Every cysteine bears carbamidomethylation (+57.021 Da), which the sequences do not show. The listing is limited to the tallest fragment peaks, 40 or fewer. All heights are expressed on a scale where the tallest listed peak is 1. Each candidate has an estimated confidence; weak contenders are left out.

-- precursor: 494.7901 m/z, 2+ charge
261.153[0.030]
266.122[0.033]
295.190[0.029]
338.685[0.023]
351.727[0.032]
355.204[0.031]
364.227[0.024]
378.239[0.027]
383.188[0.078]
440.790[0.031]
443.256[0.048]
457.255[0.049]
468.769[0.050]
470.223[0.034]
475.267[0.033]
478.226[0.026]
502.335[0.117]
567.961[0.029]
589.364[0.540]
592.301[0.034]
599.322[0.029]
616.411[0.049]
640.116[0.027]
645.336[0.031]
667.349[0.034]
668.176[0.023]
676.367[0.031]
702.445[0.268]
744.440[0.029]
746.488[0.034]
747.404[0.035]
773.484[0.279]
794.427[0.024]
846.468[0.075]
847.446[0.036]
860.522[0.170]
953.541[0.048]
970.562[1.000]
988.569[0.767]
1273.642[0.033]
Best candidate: QSALSK[hydroxyisobutyryl]LR
Estimated confidence: 85%
Mods: hydroxyisobutyrylation on K6 | Calculated mass: 987.5713 Da | Share of listed intensity explained: 54% | Backbone bonds with an ion: 5 of 7 | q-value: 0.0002 | Neutral mass: 987.566 Da | Residues whose order the peaks leave open: K6-R8
Matched peaks: y4++ (295.190), y5++ (351.727), y6-H2O++ (378.239), b4-NH3 (383.188), b5-NH3 (470.223), y3 (502.335), y4 (589.364), y5 (702.445), y6 (773.484), y7 (860.522), precursor (988.569)

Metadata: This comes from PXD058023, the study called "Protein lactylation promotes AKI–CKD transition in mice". The sample was obtained from Mus musculus. Recorded for this sample: material: kidney. Digestion protease: trypsin. Instrument | timsTOF Pro. Fragment peaks have been charge-reduced to 1+ wherever their charge could be determined.